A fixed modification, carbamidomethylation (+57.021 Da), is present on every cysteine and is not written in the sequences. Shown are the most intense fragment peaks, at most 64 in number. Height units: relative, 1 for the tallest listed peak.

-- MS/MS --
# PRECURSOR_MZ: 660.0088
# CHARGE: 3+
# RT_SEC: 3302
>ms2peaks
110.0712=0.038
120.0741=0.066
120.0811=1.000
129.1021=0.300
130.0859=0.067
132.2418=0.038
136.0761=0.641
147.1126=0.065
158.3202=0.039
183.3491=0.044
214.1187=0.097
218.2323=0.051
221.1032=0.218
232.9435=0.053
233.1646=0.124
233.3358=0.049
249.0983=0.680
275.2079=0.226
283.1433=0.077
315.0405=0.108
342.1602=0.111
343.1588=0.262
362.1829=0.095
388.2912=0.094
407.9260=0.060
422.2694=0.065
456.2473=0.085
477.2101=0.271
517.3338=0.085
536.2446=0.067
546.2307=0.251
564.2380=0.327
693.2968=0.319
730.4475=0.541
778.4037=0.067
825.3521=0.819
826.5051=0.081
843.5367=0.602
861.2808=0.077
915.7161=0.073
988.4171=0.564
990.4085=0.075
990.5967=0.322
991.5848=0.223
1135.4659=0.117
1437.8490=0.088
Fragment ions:
147.1126: y1
275.2079: y2
388.2912: y3
517.3338: y4
730.4475: y6
843.5367: y7
422.2694: y7++
990.5967: y8
249.0983: b2
362.1829: b3
477.2101: b4
564.2380: b5
825.3521: b7
988.4171: b8
129.1021: y1-H2O
130.0859: y1-NH3
826.5051: y7-NH3
546.2307: b5-H2O
693.2968: b6-H2O
221.1032: a2
536.2446: a5
214.1187: internal NV
343.1588: internal NVE
456.2473: internal INVE
110.0712: H immonium
120.0811: F immonium
136.0761: Y immonium
Call: [Gln->pyro-Glu]-QHIDSFNYFINVEIKK
Assignment confidence: confident, 99%
Modified residues: cyclisation to pyroglutamate on the N-terminus | Formula: C93H136N22O26 | Precursor mass error: +2.5 ppm | Bond coverage: 12 of 15 | Protein match: DNA-directed RNA polymerase III subunit RPC2 (POLR3B, Q9NW08) | Residues the ladder does not order: Q1-H2, F6-N7, N11-V12

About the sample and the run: The sample derives from Homo sapiens. Cleavage enzyme: trypsin. Ions fragmented via HCD.